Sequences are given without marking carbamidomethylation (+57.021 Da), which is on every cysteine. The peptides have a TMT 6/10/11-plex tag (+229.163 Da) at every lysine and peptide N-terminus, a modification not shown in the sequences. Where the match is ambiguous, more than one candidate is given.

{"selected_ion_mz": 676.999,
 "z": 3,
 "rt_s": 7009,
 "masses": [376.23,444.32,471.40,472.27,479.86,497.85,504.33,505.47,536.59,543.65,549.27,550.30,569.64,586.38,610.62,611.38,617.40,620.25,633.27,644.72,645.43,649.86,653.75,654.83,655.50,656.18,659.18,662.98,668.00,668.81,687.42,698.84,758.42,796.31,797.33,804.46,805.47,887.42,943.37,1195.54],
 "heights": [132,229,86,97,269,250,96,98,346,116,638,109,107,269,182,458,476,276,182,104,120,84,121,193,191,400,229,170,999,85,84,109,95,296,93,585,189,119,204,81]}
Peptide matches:
1) AAVSEAEAQFYEQNSR (high)
Monoisotopic mass: 2027.9751 Da
Explained intensity: 33%
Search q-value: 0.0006
Source protein: Alpha-N-acetylglucosaminidase (Naglu, O88325)
Precursor neutral mass: 2027.975 Da
Order not shown by the fragments: A1-E5, N14-R16
Peaks accounted for:
  376.23 y3
  444.32 b7^2
  472.27 y7^2
  479.86 b8^2
  504.33 y4
  536.59 y8^2
  543.65 b9^2
  617.40 b10^2
  633.27 y5
  687.42 b5
  698.84 b11^2
  758.42 b6
  796.31 y6
  797.33 y6 M+1
  887.42 b7
  943.37 y7

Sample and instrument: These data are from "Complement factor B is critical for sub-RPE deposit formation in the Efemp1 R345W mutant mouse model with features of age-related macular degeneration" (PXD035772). Origin (species): Mus musculus. Proteolysis was carried out with trypsin. Fragmentation was carried out by CID, with Orbitrap Fusion Lumos as the instrument. Expect fragment mass errors of up to 0.5 m/z.